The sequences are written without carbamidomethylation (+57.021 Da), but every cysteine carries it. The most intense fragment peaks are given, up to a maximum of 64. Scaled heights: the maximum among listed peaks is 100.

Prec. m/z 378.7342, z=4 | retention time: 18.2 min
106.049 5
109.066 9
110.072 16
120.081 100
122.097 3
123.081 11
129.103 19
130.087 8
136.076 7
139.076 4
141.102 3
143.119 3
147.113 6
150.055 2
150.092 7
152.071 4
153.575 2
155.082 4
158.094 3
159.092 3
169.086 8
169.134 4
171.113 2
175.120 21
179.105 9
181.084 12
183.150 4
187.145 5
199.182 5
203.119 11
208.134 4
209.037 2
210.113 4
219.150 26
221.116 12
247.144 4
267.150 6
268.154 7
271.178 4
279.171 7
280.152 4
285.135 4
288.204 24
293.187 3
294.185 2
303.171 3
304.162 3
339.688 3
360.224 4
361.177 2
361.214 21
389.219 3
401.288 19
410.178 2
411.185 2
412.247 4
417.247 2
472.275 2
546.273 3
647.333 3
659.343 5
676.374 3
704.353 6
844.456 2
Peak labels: y(1)-NH3 (158.09), y(1) (175.12), y(2)-NH3 (271.18), y(2) (288.20), y(3) (401.29), b(4) (546.27)
Best hit: RLM[+15.9949]ELKAPGVIIR, probability 0.90
Modified residues: oxidation on M3; Theoretical neutral mass: 1510.9018 Da; Precursor mass error: +3.9 ppm; Bonds covered: 4 of 12; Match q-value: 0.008; Source protein: DNA-directed RNA polymerase subunit beta' (rpoC, A0A0K2G9J9); Position in protein: 282-294; Species: Nitrospira moscoviensis; Observed mass: 1510.908 Da; Stretches of unproven order: R1-E4, L5-V10

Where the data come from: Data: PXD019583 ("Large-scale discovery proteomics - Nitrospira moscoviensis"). Organism: Nitrospira moscoviensis. Sample conditions: strain: M-1; genome: NZ_CP011801.1; material: cells; medium: NOB mineral salts medium with nitrite; setting: membrane bioreactor, steady state; extract: membrane protein fraction (DDM solubilised). The digest was prepared with trypsin. The peptides were measured on Q Exactive.